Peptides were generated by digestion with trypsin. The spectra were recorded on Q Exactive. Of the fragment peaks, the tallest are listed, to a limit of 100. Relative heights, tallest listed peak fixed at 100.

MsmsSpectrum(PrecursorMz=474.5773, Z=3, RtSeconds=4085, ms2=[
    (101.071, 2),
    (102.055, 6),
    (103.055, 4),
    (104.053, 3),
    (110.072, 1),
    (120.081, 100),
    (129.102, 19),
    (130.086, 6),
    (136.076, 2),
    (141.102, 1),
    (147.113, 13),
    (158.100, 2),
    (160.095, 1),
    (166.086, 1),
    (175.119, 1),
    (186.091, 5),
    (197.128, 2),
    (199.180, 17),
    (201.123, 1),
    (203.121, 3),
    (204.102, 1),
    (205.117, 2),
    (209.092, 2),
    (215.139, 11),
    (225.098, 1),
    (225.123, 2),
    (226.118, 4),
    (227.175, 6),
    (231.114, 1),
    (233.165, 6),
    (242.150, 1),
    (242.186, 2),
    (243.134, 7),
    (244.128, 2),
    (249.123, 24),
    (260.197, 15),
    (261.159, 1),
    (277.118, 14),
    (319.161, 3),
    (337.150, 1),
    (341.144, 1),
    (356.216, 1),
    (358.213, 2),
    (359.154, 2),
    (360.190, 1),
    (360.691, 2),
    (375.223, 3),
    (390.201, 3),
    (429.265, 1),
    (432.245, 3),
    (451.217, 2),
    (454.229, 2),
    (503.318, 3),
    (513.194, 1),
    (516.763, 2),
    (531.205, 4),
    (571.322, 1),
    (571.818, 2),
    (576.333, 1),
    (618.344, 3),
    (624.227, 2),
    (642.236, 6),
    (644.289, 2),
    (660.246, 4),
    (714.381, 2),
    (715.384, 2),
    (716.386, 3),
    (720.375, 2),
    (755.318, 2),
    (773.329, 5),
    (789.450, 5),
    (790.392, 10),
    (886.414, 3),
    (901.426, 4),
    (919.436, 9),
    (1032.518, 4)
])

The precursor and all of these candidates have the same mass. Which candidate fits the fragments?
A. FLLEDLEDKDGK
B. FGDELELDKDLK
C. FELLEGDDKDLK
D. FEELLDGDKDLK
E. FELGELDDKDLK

C: FELLEGDDKDLK. The counts of b and y ions that match are 4 for A, 5 for B, 11 for C, 7 for D and 9 for E.

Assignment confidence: very strong, 99%
Annotation: 120.081 is immonium F; 249.123 is a2; 129.102 is y1-H2O; 199.180 is int LL-CO; 260.197 is y2; 277.118 is b2; 147.113 is y1; 215.139 is int EL-CO; 790.392 is y7; 919.436 is y8; 243.134 is int EL; 130.086 is y1-NH3; 102.055 is immonium E; 227.175 is int LL; 901.426 is y8-H2O; 1032.518 is y9; 618.344 is y5; 503.318 is y4; 375.223 is y3; 390.201 is b3; 244.128 is int DK; 451.217 is y8-H2O++; 359.154 is int DDK; 516.763 is y9++; 225.123 is int EL-H2O; 242.186 is y2-H2O; 356.216 is int ELL